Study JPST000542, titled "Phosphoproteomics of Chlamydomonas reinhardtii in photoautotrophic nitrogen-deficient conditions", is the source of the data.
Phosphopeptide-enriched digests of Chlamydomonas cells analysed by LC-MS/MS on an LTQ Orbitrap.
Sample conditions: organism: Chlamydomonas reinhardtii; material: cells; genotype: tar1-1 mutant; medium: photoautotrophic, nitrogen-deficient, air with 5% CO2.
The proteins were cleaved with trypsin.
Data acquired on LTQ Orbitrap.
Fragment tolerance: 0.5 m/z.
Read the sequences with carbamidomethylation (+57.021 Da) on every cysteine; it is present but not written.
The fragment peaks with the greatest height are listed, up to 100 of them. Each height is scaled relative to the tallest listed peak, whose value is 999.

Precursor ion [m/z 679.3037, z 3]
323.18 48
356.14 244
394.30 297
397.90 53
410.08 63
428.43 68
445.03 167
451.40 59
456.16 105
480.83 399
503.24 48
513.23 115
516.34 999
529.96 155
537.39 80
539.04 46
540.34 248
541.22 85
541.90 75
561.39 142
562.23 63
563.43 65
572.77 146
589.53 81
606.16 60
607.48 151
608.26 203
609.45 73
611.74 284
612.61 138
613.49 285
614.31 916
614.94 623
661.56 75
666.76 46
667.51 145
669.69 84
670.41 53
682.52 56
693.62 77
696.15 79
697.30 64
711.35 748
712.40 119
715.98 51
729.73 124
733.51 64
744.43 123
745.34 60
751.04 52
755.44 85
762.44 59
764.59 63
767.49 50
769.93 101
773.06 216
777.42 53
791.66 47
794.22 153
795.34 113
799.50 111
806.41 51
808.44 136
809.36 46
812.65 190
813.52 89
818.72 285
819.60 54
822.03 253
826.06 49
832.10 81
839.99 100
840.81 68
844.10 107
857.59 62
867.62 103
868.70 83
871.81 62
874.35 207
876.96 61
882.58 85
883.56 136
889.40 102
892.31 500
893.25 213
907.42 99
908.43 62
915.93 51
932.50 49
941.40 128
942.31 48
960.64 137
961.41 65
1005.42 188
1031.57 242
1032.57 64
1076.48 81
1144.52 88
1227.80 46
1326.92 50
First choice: GPPAAGGAPAAAAALT(+79.97)PTGS(+79.97)GGR
Match confidence: strong
Modified residues: phosphorylation on T16 and phosphorylation on S20; Chemical formula: C79H132N26O33P2; Calculated mass: 2034.8925 Da; Cleavages seen: 11 of 22; Order not shown by the fragments: G1-A4, G7-A12, S20-R23
Fragment matches:
323.18	b4+
394.30	b5+
397.90	y8-H3PO4++
451.40	b6+
456.16	y4+
480.83	b13++
503.24	y9++
513.23	y5+
516.34	b14++ or y6-H3PO4+
561.39	b8-H2O+
562.23	b8-H2O+ isotope
614.31	y6+
711.35	y7+
712.40	y7+ isotope
715.98	y16-H3PO4++
744.43	y17-H3PO4++
762.44	b18++
773.06	y18-H3PO4++
808.44	y19-H3PO4++
822.03	y18++
844.10	y20-H3PO4++
857.59	y19++
874.35	y8-H2O+ or b20++
882.58	b22-H3PO4++
889.40	b12+
892.31	y8+
893.25	y8+ isotope
907.42	y9-H3PO4+
908.43	y9-H3PO4+ isotope
960.64	b13+
1005.42	y9+
1031.57	b14+
1032.57	b14+ isotope
1076.48	y10+
1227.80	b16-H3PO4+